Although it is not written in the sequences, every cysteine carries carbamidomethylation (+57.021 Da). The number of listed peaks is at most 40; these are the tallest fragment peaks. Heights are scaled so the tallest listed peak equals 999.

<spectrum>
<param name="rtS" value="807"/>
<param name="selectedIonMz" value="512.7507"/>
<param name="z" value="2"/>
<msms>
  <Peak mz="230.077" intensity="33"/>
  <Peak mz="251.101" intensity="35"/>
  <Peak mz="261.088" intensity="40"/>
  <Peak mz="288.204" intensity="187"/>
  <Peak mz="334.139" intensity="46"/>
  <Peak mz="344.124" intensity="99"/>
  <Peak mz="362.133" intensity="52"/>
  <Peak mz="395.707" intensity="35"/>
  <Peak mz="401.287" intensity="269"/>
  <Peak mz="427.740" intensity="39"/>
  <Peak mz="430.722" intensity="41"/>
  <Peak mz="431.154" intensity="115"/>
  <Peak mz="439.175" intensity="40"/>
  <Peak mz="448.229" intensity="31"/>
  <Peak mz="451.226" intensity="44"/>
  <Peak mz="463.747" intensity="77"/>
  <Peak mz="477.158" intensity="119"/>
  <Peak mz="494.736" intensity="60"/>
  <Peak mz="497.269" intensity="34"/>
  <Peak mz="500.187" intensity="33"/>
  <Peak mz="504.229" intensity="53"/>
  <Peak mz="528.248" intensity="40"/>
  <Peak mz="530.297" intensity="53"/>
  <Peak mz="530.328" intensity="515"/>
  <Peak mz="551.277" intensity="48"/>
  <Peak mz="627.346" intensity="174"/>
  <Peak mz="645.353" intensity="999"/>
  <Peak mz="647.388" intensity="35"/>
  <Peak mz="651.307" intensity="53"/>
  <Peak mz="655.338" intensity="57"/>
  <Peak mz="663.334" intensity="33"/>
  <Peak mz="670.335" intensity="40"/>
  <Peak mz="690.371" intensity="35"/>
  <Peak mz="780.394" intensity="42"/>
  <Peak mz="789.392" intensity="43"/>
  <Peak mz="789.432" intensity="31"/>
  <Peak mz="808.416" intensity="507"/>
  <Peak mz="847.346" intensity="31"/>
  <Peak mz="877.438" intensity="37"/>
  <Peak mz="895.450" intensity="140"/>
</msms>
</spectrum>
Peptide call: ESYDEIIR
Confidence in the match: high
Other contenders: n/a
Mods: none | Intensity explained: 70% | Source protein: Vacuolar protein sorting-associated protein 3 (VPS3, P23643) | Location: 647-654 | Species: Saccharomyces cerevisiae | Neutral mass: 1023.487 Da
Fragment matches:
- 251.101: internal SY
- 288.204: y2
- 362.133: b3-H2O
- 395.707: y6-H2O++
- 401.287: y3
- 448.229: y7++
- 477.158: b4-H2O
- 530.328: y4
- 627.346: y5-H2O
- 645.353: y5
- 808.416: y6
- 877.438: y7-H2O
- 895.450: y7

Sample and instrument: The sample is from Saccharomyces cerevisiae. Experimental condition: strain: BY4741; material: isolated vacuoles; genotype: wild type; time: stationary phase. Digestion: trypsin.